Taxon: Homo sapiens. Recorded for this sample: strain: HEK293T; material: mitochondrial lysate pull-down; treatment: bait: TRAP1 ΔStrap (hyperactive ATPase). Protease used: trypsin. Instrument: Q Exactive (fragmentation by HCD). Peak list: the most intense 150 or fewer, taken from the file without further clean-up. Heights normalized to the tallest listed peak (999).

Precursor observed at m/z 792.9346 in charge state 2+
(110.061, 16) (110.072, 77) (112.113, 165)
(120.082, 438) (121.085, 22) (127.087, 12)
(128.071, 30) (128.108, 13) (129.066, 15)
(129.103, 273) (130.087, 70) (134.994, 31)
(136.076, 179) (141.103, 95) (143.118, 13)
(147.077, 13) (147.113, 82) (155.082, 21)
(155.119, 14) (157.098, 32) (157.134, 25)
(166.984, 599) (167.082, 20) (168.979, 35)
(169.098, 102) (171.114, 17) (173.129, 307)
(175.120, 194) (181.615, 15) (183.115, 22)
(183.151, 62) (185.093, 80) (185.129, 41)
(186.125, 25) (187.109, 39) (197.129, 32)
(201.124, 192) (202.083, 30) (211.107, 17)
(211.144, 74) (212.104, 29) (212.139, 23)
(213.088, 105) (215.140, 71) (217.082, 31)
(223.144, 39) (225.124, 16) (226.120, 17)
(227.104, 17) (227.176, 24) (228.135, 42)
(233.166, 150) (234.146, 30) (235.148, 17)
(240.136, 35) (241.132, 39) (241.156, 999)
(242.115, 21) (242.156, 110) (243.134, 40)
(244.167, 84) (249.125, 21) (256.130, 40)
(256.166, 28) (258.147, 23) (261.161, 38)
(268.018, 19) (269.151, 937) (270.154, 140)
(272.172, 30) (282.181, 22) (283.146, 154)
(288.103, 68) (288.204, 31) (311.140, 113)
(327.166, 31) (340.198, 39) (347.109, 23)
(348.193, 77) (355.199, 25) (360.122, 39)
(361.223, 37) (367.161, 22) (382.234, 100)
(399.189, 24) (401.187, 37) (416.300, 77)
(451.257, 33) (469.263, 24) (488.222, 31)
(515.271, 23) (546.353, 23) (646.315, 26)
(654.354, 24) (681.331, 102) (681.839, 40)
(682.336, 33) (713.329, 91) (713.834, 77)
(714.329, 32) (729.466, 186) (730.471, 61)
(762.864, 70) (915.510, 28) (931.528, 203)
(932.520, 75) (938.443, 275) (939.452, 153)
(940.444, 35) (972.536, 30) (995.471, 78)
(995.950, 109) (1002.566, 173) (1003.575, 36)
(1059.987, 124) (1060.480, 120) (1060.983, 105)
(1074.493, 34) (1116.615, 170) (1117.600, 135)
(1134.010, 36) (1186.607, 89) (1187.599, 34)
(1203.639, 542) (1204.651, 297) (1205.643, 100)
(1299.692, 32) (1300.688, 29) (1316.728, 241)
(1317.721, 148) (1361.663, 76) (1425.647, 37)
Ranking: {"[Delta:H(2)C(2)]-ELISNASDALEKLR": 0.80}
Measured neutral mass: 1583.855 Da
Peak labels: a2 at 241.156 | b2 at 269.151 | y11 at 1203.639 | y11 M+1 at 1204.651 | y12 at 1316.728 | y8 at 931.528 | y1 at 175.120 | y6 at 729.466 | y9 at 1002.566 | y10 at 1116.615 | y12 M+1 at 1317.721 | b2 M+1 at 270.154 | a2 M+1 at 242.156 | b3 at 382.234 | y11-NH3 at 1186.607 | y3 at 416.300 | y6 M+1 at 730.471 | y9 M+1 at 1003.575 | b4-H2O at 451.257 | y12-NH3 at 1299.692 | y2 at 288.204 | a1 at 128.071 | y12-NH3 M+1 at 1300.688 | b6 at 654.354 | b4 at 469.263